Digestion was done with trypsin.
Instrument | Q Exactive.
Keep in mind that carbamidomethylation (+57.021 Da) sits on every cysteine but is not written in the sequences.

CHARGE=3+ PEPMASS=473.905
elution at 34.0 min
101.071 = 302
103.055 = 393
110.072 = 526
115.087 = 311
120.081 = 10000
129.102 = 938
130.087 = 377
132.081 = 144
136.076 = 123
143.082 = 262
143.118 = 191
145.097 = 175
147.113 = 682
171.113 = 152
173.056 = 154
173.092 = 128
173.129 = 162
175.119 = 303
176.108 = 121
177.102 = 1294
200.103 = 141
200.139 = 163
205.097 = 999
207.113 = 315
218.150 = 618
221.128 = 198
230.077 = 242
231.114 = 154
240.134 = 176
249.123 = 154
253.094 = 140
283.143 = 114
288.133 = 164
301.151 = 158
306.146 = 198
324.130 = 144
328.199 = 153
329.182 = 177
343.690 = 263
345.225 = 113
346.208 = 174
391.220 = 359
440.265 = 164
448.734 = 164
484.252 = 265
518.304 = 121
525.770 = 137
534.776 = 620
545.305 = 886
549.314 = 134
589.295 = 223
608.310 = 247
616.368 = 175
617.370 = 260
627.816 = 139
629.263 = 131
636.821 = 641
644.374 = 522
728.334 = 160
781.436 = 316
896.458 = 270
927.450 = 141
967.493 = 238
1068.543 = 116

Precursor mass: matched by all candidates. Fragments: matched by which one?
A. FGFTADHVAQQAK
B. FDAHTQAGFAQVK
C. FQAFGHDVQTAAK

Answer: A

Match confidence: 99%
Peak annotations: 147.11 [y1], 218.15 [y2], 346.21 [y3], 545.31 [y5], 644.37 [y6], 781.44 [y7], 391.22 [y7(2+)], 896.46 [y8], 448.73 [y8(2+)], 967.49 [y9], 484.25 [y9(2+)], 1068.54 [y10], 534.78 [y10(2+)], 608.31 [y11(2+)], 636.82 [y12(2+)], 205.10 [b2], 129.10 [y1-H2O], 130.09 [y1-NH3], 200.14 [y2-H2O], 328.20 [y3-H2O], 329.18 [y3-NH3], 525.77 [y10-H2O(2+)], 627.82 [y12-H2O(2+)], 177.10 [a2], 143.12 [int VA-CO], 145.10 [int TA-CO], 171.11 [int VA], 173.09 [int TA], 200.10 [int AQ], 221.13 [int FT-CO], 231.11 [int FT-H2O], 249.12 [int FT], 253.09 [int DH], 288.13 [int GFT-H2O], 306.15 [int GFT], 324.13 [int ADH], 101.07 [immonium Q], 110.07 [immonium H], 120.08 [immonium F]